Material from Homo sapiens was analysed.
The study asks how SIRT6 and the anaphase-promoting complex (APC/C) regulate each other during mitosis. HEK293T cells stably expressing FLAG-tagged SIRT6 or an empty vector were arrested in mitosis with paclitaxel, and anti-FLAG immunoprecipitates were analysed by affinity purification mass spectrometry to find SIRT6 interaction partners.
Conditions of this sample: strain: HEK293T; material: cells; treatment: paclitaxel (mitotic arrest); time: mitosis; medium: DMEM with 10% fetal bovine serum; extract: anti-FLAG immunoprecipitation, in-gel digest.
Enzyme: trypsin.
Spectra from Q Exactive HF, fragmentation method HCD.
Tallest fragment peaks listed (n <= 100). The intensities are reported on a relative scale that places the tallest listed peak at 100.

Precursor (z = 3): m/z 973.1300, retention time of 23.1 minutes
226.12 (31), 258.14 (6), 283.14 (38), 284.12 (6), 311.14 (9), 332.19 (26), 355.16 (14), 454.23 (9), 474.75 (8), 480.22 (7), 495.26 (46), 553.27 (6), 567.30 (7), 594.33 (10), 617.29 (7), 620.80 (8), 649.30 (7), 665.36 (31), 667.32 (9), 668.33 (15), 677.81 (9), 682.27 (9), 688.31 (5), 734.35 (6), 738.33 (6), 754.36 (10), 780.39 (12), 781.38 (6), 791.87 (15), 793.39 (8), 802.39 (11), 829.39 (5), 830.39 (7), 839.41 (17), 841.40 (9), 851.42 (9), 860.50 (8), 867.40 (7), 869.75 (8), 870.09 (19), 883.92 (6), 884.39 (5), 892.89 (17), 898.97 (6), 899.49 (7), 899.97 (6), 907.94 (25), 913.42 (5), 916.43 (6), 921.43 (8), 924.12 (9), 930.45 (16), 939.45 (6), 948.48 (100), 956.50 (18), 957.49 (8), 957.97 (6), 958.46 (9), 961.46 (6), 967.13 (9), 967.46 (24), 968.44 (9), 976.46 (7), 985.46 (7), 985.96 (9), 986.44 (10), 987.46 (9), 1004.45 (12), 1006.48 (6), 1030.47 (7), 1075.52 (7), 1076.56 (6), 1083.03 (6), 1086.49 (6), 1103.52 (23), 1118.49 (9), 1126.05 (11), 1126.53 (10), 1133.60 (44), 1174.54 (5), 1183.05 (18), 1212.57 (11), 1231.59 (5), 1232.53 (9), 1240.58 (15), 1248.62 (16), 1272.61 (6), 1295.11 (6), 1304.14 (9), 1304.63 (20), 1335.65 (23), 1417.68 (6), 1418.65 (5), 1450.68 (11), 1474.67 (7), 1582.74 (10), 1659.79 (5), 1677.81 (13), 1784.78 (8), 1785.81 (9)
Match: unassigned
Observed mass: 2916.368 Da